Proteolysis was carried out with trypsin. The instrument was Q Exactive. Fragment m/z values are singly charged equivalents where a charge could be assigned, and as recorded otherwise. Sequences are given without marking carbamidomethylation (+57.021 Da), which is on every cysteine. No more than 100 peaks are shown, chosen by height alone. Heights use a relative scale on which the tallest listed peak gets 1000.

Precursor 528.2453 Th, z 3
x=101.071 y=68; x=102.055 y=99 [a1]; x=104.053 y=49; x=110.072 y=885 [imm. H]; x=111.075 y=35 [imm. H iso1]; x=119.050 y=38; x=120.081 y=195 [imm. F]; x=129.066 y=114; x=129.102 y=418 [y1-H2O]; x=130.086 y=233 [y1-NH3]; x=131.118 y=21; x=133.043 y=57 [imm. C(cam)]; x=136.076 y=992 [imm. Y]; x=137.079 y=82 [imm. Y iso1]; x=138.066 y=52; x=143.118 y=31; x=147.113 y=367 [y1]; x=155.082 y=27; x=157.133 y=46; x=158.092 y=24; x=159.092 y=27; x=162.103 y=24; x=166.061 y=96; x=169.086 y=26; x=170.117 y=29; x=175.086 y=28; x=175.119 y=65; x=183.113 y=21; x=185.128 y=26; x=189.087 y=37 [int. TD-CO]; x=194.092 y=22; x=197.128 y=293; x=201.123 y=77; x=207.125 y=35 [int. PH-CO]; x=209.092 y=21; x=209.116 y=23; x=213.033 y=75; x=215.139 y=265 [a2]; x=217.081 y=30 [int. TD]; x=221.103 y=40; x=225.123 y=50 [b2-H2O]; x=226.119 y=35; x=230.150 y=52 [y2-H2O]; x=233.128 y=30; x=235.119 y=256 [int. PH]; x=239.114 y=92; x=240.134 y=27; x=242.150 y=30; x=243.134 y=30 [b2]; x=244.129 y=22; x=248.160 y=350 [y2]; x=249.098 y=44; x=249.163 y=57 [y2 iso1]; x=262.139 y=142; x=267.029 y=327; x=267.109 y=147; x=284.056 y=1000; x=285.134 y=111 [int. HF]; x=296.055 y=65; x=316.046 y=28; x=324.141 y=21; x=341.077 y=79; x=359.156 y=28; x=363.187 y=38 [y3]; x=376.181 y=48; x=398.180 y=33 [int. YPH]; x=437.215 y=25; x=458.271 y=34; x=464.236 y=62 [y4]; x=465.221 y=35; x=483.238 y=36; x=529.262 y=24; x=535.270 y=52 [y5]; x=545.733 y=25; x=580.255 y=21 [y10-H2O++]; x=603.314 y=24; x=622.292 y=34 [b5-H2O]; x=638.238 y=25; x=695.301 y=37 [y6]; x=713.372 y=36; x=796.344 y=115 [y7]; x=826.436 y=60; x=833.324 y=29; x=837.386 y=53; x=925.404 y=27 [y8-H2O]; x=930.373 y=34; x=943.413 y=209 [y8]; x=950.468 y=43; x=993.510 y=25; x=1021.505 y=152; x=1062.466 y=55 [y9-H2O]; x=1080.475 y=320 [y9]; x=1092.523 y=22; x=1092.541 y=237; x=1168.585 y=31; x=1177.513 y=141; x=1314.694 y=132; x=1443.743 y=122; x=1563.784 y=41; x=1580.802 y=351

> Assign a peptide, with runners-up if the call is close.
EIYPHFTCATDTK, probability 0.99